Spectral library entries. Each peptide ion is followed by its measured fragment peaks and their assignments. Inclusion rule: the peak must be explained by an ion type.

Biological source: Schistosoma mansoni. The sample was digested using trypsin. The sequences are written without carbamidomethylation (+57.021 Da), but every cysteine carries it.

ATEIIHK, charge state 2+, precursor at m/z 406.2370
```
74.060 (36) T immonium
84.045 (16) E-18 immonium
84.081 (63) K-17 immonium
86.097 (90) L/I immonium
102.055 (26) E immonium
110.071 (100) H immonium
129.102 (73) y1-18
130.086 (30) y1-17
145.097 (59) a2
147.112 (39) y1
173.092 (29) b2
203.102 (18) int. TE-28
213.087 (9) int. TE-18
215.139 (16) int. EI-28
231.097 (17) int. TE
243.133 (10) int. EI
251.150 (28) int. IH
266.160 (43) y2-18
284.125 (10) b3-18
284.171 (73) y2
364.234 (15) int. IIH
397.255 (20) y3
510.339 (21) y4
621.376 (18) y5-18
639.386 (19) y5
740.424 (12) y6
```
Probability: 0.99

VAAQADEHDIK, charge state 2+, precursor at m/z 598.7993
```
84.045 (14) E-18 immonium
84.081 (57) K-17 immonium
86.097 (50) L/I immonium
101.071 (20) Q immonium
110.071 (29) H immonium
115.087 (11) int. AA-28
129.102 (100) y1-18
130.086 (21) y1-17
143.081 (9) int. AA
143.118 (48) a2
147.112 (34) y1
171.112 (63) b2
200.103 (19) int. AQ
242.149 (9) b3
253.092 (14) int. HD
260.197 (27) y2
271.140 (10) int. AAQ
382.135 (13) int. DEH
497.161 (15) int. DEHD
512.282 (18) y4
641.323 (14) y5
756.348 (17) y6
827.388 (39) y7
938.422 (34) y8-17
1026.478 (15) y9
```
Probability: 0.99

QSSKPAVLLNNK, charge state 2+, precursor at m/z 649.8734
```
101.071 (12) a1
129.102 (100) y1-18
130.086 (18) y1-17
147.113 (33) y1
198.087 (10) b2-18
216.099 (10) b2
261.156 (11) y2
375.194 (12) y3
601.366 (8) y5
868.527 (18) y8
```
Probability: 0.99